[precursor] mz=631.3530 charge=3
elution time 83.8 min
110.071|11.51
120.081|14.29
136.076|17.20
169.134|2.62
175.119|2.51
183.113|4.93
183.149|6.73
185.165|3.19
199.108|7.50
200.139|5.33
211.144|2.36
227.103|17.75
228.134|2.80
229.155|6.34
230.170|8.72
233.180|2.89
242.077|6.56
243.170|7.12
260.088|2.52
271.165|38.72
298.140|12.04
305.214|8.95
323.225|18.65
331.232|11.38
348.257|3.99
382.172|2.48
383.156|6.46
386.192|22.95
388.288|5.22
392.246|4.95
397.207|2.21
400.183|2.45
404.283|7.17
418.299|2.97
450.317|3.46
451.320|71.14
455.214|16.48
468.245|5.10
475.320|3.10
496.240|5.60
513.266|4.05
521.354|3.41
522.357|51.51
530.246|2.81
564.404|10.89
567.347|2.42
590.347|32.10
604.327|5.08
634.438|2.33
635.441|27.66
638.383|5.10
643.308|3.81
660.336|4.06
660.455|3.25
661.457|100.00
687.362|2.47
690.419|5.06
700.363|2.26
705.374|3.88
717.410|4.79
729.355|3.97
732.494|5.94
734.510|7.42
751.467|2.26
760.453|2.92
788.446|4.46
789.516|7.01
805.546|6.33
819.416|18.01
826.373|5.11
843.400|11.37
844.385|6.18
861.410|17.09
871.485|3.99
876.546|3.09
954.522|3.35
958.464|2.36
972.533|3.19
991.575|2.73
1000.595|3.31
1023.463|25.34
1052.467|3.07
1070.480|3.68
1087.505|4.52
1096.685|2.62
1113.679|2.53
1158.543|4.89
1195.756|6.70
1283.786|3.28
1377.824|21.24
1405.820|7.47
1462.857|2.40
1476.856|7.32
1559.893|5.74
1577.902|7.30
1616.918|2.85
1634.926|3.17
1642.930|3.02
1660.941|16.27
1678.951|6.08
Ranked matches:
* QVGDIFSNPEAVLAK[TMTpro] 99%
Modifications: a TMTpro tag on K15 | Error: -0.2 ppm | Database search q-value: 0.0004 | From protein: Exocyst complex component 5 (Exoc5, P97878) | Order not shown by the fragments: Q1-V2, G3-D4, S7-N8
Fragment assignments:
y1	451.320
y2	522.357
y3	635.441
b8	861.410
immonium F	120.081
internal-PEA	298.140
b8-H2O	843.400
intact tag	305.214
y4	734.510
b4-NH3	383.156
y5	805.546
b8-NH3	844.385
b5-NH3	496.240
a2	200.139
b11	1158.543
b10	1087.505
b6	660.336
b5	513.266
b7-H2O	729.355
b6-NH3	643.308
b10-NH3	1070.480
b2	228.134
b4-H2O	382.172
b4	400.183
b9	958.464
internal-PEAV	397.207

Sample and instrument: Organism(s): Rattus norvegicus. Experimental condition: material: hippocampus; time: young adult (8 weeks old at start); tmt mix: ethanol gavage and water gavage rats; fraction: 22. Protease: trypsin. Data were collected on Q Exactive HF.